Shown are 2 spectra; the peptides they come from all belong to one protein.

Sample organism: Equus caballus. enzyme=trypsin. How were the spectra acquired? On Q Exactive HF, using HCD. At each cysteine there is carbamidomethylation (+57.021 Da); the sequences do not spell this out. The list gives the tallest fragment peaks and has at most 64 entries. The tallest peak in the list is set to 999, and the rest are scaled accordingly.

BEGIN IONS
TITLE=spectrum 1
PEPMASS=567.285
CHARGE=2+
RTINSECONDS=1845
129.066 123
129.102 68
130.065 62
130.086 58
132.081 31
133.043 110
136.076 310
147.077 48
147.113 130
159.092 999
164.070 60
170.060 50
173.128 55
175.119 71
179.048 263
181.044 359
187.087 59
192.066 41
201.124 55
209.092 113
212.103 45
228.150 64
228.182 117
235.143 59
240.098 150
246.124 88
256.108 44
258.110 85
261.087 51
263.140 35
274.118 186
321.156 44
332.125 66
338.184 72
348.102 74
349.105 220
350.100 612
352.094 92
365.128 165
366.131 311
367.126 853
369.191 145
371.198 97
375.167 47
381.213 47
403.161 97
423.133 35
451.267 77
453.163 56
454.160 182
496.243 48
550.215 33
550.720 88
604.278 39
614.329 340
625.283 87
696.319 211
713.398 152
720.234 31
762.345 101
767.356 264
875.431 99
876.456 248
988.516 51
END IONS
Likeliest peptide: EQYVYIYR (confidence 99%)
Peak identities: immonium Y at 136.076, y1 at 175.119, b2-H2O at 240.098, b2 at 258.110, y2-NH3 at 321.156, y2 at 338.184, b3-H2O at 403.161, y3 at 451.267, y4 at 614.329, y5 at 713.398, y6 at 876.456

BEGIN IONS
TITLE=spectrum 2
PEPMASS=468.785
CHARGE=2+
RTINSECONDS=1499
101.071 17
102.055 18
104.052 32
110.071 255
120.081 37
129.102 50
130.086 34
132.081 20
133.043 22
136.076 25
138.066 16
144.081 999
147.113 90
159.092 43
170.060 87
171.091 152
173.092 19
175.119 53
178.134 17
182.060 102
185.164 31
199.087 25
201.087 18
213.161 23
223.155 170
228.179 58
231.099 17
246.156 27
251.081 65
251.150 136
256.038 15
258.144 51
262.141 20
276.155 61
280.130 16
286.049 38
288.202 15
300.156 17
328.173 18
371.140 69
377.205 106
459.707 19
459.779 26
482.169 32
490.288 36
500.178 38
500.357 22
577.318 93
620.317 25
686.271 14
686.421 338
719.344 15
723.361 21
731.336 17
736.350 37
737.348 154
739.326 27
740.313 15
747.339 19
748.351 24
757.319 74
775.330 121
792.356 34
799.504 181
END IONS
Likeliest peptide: HLGELVLR (confidence 99%)
Peak identities: immonium E at 102.055, immonium H at 110.071, y1 at 175.119, a2 at 223.155, b2 at 251.150, y2 at 288.202, internal LGE at 300.156, precursor-H2O^2+ at 459.779, y4 at 500.357, y6 at 686.421, y7 at 799.504

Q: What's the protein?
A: Deoxyribonuclease-1-like 1 (DNASE1L1, F6QK77).

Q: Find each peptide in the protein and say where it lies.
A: EQYVYIYR (97-104), HLGELVLR (242-249).

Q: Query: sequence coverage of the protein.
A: They cover 5% of the protein, 16 of its 353 residues.